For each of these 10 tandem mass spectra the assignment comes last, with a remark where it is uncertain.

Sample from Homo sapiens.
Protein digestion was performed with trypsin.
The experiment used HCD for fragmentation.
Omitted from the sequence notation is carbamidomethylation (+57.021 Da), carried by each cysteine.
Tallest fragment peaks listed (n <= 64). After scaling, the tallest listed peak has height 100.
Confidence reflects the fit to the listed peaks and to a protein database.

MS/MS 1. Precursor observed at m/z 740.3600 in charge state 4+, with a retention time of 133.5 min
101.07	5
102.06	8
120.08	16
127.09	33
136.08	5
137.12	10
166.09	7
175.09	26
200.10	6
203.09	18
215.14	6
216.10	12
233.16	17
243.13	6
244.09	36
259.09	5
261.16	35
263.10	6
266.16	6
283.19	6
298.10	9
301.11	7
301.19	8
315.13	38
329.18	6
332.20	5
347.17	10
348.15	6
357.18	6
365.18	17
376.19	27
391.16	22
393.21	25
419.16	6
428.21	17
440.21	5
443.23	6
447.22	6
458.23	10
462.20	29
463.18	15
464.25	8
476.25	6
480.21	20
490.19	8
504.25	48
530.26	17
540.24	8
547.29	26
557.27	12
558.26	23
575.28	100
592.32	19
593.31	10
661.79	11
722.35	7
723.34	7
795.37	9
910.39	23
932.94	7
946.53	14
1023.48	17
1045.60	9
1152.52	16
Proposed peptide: AMEEMHGQCLGPNDTKPIKVFIAQ[Deamidated]SR
Estimated probability: 0.15
Runners-up: AMEEMHGQCLGPN[Deamidated]DTKPIKVFIAQSR - 0.10; AMEEMHGQ[Deamidated]CLGPNDTKPIKVFIAQSR - 0.10; AMEEMHGQCLGPNDTKPIKVFIAQSR isolated at M+1 - 0.10; other - 0.55
Peak labels (first sequence): 101.07 is imm. Q, 102.06 is imm. E, 120.08 is imm. F, 175.09 is a2, 203.09 is b2, 795.37 is b21+++, 1045.60 is y9-NH3

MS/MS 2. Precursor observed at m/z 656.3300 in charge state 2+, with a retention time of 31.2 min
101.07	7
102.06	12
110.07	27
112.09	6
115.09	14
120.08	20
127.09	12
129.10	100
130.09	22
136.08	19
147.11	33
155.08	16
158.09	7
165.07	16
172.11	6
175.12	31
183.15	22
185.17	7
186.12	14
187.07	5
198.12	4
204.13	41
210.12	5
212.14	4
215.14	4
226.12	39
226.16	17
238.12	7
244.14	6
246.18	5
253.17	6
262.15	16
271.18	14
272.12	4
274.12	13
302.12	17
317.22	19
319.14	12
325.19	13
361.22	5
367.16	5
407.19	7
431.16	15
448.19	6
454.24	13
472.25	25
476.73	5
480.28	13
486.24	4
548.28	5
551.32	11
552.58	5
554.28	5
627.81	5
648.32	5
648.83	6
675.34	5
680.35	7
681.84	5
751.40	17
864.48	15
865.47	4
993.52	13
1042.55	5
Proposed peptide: [Carbamyl]-M[Oxidation]KEIAEAYLGK
Estimated probability: 0.90
Precursor error: -6.5 ppm
Share of listed intensity explained: 46%
Peak labels: 102.06 is imm. E, 129.10 is y1-H2O, 130.09 is y1-NH3, 136.08 is imm. Y, 147.11 is y1, 186.12 is y2-H2O, 204.13 is y2, 272.12 is internal AEA, 302.12 is b2-NH3, 317.22 is y3, 319.14 is b2, 431.16 is b3-NH3, 448.19 is b3, 480.28 is y4, 551.32 is y5, 680.35 is y6, 751.40 is y7, 864.48 is y8, 993.52 is y9

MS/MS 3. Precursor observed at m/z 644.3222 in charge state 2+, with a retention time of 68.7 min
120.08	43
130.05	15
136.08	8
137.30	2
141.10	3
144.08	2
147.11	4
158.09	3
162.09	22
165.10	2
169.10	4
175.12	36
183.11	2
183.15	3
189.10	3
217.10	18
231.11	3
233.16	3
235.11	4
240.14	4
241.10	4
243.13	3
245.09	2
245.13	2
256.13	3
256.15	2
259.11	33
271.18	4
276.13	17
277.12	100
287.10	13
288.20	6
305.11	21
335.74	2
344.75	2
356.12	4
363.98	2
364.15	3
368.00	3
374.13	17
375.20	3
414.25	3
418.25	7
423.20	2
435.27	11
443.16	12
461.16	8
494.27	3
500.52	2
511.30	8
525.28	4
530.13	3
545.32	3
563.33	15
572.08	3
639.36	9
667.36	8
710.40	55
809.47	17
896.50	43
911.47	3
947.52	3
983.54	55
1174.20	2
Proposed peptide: [Acetyl]-DFSSVFQFLR
Estimated probability: 0.99
Precursor error: +0.2 ppm
Share of listed intensity explained: 73%
Peak labels: 120.08 is imm. F, 130.05 is a1, 158.09 is y1-NH3, 175.12 is y1, 217.10 is internal FS-H2O, 235.11 is internal FS, 271.18 is y2-NH3, 276.13 is internal FQ, 277.12 is a2, 287.10 is b2-H2O, 288.20 is y2, 305.11 is b2, 364.15 is a3, 374.13 is b3-H2O, 375.20 is internal VFQ, 418.25 is y3-NH3, 435.27 is y3, 461.16 is b4-H2O, 545.32 is y4-H2O, 563.33 is y4, 710.40 is y5, 809.47 is y6, 896.50 is y7, 983.54 is y8

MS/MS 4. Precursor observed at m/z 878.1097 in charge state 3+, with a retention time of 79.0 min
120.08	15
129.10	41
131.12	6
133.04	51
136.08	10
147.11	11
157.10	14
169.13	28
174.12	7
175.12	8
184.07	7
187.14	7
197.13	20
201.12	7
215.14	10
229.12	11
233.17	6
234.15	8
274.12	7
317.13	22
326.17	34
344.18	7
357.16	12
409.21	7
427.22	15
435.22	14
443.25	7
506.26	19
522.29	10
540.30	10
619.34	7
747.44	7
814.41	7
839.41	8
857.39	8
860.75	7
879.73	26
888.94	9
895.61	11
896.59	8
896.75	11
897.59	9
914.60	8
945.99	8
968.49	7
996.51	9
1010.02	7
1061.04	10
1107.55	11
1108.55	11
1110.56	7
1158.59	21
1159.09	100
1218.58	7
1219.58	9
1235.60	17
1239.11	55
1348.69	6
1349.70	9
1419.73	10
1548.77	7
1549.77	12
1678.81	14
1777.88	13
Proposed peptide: [Carbamyl]-ICPVETLVEEAIQCAEKIASNSK
Estimated probability: 0.99
Precursor error: +7.2 ppm
Share of listed intensity explained: 46%
Peak labels: 129.10 is a1, 133.04 is imm. C(cam), 147.11 is y1, 157.10 is b1, 234.15 is y2, 317.13 is b2, 326.17 is internal PVE, 344.18 is internal ETL, 357.16 is internal CPV, 427.22 is internal PVET, 435.22 is y4, 443.25 is internal VETL, 506.26 is y5, 540.30 is internal PVETL, 619.34 is y6, 747.44 is y7, 839.41 is y15++, 888.94 is y16++, 1107.55 is y10, 1108.55 is y10 isotope, 1158.59 is y21++, 1218.58 is y11-NH3, 1219.58 is y11-NH3 isotope, 1235.60 is y11, 1348.69 is y12, 1349.70 is y12 isotope, 1419.73 is y13, 1548.77 is y14, 1549.77 is y14 isotope

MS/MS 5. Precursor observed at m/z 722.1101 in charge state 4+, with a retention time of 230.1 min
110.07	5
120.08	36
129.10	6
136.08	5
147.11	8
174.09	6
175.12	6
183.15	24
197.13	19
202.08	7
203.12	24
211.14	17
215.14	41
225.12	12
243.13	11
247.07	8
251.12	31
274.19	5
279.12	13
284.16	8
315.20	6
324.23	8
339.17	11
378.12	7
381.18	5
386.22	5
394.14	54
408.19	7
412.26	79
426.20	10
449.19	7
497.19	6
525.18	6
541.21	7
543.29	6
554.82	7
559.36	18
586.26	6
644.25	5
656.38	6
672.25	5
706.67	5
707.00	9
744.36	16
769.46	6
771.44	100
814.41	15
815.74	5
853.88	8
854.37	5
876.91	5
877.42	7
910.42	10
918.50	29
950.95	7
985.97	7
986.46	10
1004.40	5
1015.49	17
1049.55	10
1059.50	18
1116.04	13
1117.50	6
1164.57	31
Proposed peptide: ELNSPILFAFSHLESSDGEAGRDPPAK isolated at M+1
Estimated probability: 0.90
Share of listed intensity explained: 37%
Peak labels: 110.07 is imm. H, 120.08 is imm. F, 129.10 is y1-H2O, 147.11 is y1, 215.14 is a2, 225.12 is b2-H2O, 243.13 is b2, 315.20 is y3, 324.23 is internal PIL, 339.17 is b3-H2O, 381.18 is internal DPPA, 412.26 is y4, 426.20 is b4-H2O, 706.67 is y20+++, 707.00 is y20+++ isotope, 744.36 is y21+++, 814.41 is y23+++, 876.91 is y17++, 877.42 is y17++ isotope, 985.97 is y19++, 1059.50 is y20++, 1116.04 is y21++

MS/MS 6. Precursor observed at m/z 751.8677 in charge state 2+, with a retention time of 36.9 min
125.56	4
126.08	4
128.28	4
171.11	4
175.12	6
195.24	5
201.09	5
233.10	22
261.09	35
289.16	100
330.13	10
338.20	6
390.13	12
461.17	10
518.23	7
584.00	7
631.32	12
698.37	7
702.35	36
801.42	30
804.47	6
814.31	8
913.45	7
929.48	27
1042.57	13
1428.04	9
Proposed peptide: MEEALQVAINN[Deamidated]NR
Estimated probability: 0.95
Precursor error: +0.9 ppm
Share of listed intensity explained: 82%
Peak labels: 175.12 is y1, 201.09 is internal EA, 233.10 is a2, 261.09 is b2, 289.16 is y2, 330.13 is internal EEA, 390.13 is b3, 461.17 is b4, 518.23 is y4, 631.32 is y5, 702.35 is y6, 801.42 is y7, 929.48 is y8, 1042.57 is y9

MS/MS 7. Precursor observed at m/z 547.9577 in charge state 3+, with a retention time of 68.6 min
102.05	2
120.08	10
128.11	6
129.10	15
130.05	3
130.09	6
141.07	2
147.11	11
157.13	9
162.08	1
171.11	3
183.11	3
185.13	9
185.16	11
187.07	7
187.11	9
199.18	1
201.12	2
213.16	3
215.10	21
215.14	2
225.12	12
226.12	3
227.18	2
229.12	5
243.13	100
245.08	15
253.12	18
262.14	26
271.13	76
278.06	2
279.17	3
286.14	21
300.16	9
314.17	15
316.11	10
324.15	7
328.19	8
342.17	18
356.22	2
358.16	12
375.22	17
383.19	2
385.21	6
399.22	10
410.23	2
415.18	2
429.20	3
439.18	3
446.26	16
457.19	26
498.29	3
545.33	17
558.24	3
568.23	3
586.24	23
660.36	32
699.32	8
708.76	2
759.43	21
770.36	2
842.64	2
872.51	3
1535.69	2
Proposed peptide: [Acetyl]-DLADELALVDVALDK
Estimated probability: 0.99
Precursor error: +0.2 ppm
Share of listed intensity explained: 91%
Peak labels: 102.05 is imm. E, 129.10 is y1-H2O, 130.05 is a1, 130.09 is y1-NH3, 147.11 is y1, 157.13 is internal LA-CO, 171.11 is internal VA, 185.13 is internal LA, 185.16 is internal LV-CO, 187.07 is internal AD, 187.11 is internal VD-CO, 201.12 is internal LD-CO, 213.16 is internal LV, 215.10 is internal VD, 229.12 is internal LD, 243.13 is a2, 245.08 is internal DE, 253.12 is b2-H2O, 262.14 is y2, 271.13 is b2, 286.14 is internal DVA, 300.16 is internal LAD, 314.17 is a3, 316.11 is internal ADE, 324.15 is b3-H2O, 328.19 is internal LVD, 342.17 is b3, 358.16 is internal DEL, 375.22 is y3, 385.21 is internal VDVA, 399.22 is internal ALVD, 429.20 is a4, 439.18 is b4-H2O, 446.26 is y4, 457.19 is b4, 545.33 is y5, 558.24 is a5, 568.23 is b5-H2O, 586.24 is b5, 660.36 is y6, 699.32 is b6, 759.43 is y7, 770.36 is b7, 872.51 is y8

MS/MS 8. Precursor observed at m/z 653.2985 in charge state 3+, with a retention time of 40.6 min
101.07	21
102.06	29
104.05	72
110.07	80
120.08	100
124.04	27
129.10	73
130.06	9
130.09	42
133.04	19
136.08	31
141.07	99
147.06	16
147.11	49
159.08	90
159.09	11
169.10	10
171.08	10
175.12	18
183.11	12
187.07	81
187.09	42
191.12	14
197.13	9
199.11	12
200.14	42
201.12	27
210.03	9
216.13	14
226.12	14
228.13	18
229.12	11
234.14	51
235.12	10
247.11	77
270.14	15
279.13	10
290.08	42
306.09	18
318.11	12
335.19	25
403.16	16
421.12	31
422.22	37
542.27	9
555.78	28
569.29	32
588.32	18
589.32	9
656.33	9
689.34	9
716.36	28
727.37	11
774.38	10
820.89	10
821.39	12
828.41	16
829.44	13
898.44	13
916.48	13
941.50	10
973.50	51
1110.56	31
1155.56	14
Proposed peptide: [Carbamyl]-GEMMDLQHGSLFFSTSK
Estimated probability: 0.99
Precursor error: +1.4 ppm
Share of listed intensity explained: 43%
Peak labels: 101.07 is imm. Q, 102.06 is imm. E, 104.05 is imm. M, 110.07 is imm. H, 120.08 is imm. F, 129.10 is y1-H2O, 130.09 is y1-NH3, 147.11 is y1, 216.13 is y2-H2O, 234.14 is y2, 335.19 is y3, 422.22 is y4, 555.78 is y10++, 569.29 is y5, 716.36 is y6, 916.48 is y8, 973.50 is y9, 1110.56 is y10

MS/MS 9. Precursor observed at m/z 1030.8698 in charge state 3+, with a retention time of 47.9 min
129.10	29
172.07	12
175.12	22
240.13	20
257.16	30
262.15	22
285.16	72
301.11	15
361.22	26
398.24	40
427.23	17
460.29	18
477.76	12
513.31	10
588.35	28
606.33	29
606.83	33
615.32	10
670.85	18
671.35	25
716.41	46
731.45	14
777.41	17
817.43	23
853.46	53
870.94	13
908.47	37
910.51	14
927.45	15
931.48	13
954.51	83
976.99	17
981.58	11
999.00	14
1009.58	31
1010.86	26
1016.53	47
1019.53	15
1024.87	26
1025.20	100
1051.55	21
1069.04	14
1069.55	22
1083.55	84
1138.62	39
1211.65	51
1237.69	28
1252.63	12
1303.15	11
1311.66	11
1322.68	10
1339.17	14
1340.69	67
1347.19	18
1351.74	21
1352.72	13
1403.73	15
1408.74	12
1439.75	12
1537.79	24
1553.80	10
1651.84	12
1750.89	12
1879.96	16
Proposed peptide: [Carbamyl]-AGLLAGDRLVEVNGENVEKETHQQVVSR
Estimated probability: 0.99
Precursor error: +0.7 ppm
Share of listed intensity explained: 82%
Peak labels: 172.07 is b2, 175.12 is y1, 257.16 is a3, 262.15 is y2, 285.16 is b3, 301.11 is internal NGE, 361.22 is y3, 398.24 is b4, 427.23 is y7++, 460.29 is y4, 477.76 is y8++, 588.35 is y5, 606.33 is y10++, 606.83 is y10++ isotope, 670.85 is y11++, 671.35 is y11++ isotope, 716.41 is y6, 777.41 is y13++, 817.43 is b16-H2O++, 853.46 is y7, 910.51 is b9, 927.45 is y16++, 931.48 is b18-H2O++, 954.51 is y8, 976.99 is y17++, 981.58 is a10, 1009.58 is b10, 1024.87 is prec-H2O+++, 1025.20 is prec-NH3+++, 1069.04 is b20++, 1069.55 is b20++ isotope, 1083.55 is y9, 1138.62 is b11, 1211.65 is y10, 1237.69 is b12, 1303.15 is y23-NH3++, 1311.66 is y23++, 1322.68 is y11-H2O, 1340.69 is y11, 1347.19 is y24++, 1351.74 is b13, 1403.73 is y25++, 1408.74 is b14, 1439.75 is y12, 1537.79 is b15, 1553.80 is y13, 1651.84 is b16, 1750.89 is b17, 1879.96 is b18

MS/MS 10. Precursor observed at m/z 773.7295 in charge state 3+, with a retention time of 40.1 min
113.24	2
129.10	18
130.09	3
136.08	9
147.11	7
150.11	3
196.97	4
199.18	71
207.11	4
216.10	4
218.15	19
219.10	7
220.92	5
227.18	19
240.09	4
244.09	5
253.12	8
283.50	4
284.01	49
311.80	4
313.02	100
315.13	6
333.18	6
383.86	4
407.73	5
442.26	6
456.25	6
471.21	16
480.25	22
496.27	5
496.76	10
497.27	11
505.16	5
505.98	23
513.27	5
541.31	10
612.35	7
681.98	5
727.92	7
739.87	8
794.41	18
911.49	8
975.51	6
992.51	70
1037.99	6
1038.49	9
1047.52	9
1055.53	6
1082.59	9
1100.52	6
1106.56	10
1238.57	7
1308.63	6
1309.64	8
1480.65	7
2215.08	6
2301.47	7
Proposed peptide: LIGDAAKNQVAMNPTNTVFDAK isolated at M+1
Estimated probability: 0.80
Runners-up: other - 0.20
Peak labels: 129.10 is y1-H2O, 130.09 is y1-NH3, 147.11 is y1, 199.18 is a2, 216.10 is internal TN, 218.15 is y2, 227.18 is b2, 244.09 is internal GDA, 315.13 is internal GDAA, 333.18 is y3, 456.25 is b9++, 480.25 is y4, 496.76 is y9++, 794.41 is y7, 911.49 is b9, 992.51 is y9, 1037.99 is y20-NH3++, 1038.49 is y20-NH3++ isotope, 1106.56 is y10, 1308.63 is y12, 1309.64 is y12 isotope